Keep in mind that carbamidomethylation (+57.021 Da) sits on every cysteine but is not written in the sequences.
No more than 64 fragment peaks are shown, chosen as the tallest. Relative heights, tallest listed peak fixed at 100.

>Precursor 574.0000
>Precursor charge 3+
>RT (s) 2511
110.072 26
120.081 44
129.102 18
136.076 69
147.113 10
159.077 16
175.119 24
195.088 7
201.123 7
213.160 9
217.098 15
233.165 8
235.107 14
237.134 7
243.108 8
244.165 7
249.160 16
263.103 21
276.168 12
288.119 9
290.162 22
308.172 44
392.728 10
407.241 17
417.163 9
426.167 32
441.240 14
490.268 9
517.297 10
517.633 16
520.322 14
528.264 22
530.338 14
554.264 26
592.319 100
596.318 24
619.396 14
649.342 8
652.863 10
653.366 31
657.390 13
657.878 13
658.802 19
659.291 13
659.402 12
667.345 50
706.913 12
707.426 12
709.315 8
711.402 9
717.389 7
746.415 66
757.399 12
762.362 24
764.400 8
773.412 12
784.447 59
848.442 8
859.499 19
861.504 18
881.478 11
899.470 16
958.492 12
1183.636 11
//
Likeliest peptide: GLHVLVNQLSENLKR - 99%
Formula: C75H130N24O22
Theoretical neutral mass: 1718.9792 Da
Protein: Thrombospondin-2 (THBS2, P35442)
Residues: 282-296
Protein's organism: Homo sapiens
Neutral mass: 1718.978 Da
Order not shown by the fragments: G1-L2, N7-Q8, S10-E11, L13-K14
Identified fragments: imm H at 110.072, y1 at 175.119, b3-18 at 290.162, b3 at 308.172, b4 at 407.241, y13^3 at 517.297, y13^3 13C at 517.633, b5 at 520.322, y4 at 530.338, y10-17^2 at 592.319, b6 at 619.396, b12^2 at 652.863, y11^2 at 657.390, y12^2 at 706.913, y6 at 746.415, y7 at 859.499, b8 at 861.504, y10-17 at 1183.636

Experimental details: The sample originates from Homo sapiens. Which fragmentation method? HCD.